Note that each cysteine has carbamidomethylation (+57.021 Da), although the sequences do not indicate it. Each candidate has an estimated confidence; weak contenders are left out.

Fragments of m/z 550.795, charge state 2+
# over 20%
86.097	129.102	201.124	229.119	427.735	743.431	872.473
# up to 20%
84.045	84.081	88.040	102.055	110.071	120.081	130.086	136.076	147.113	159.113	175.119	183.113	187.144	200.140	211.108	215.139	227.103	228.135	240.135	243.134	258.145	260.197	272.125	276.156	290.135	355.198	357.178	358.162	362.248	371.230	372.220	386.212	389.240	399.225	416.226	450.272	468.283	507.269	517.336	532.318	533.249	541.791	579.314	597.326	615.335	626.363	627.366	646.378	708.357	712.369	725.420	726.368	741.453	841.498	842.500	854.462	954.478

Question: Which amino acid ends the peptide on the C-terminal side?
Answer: K (lysine).

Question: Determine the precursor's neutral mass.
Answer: The m/z less the proton mass (1.00728), all multiplied by 2, is 1099.575 Da.

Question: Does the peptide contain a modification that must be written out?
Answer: Yes, it bears deamidation on N1.

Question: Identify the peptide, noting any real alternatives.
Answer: N[Deamidated]LEPEKLEK
Conf.: very high, 99%

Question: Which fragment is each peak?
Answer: E-18 immonium at 84.045, K-17 immonium at 84.081, L/I immonium at 86.097, a1 at 88.040, E immonium at 102.055, y1-18 at 129.102, y1-17 at 130.086, y1 at 147.113, a2 at 201.124, b2-18 at 211.108, internal-LE-28 at 215.139, internal-EP at 227.103, b2 at 229.119, internal-LE at 243.134, y2-18 at 258.145, y2 at 276.156, internal-PEK at 355.198, b3 at 358.162, y3-18 at 371.230, y6(2+) at 372.220, y3 at 389.240, y7-18(2+) at 427.735, internal-PEKL at 468.283, y4 at 517.336, p-18(2+) at 541.791, internal-PEKLE at 597.326, y5 at 646.378, y6-18 at 725.420, y6 at 743.431, y7-18 at 854.462, y7 at 872.473, b8 at 954.478

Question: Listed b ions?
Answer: b2, b3 and b8.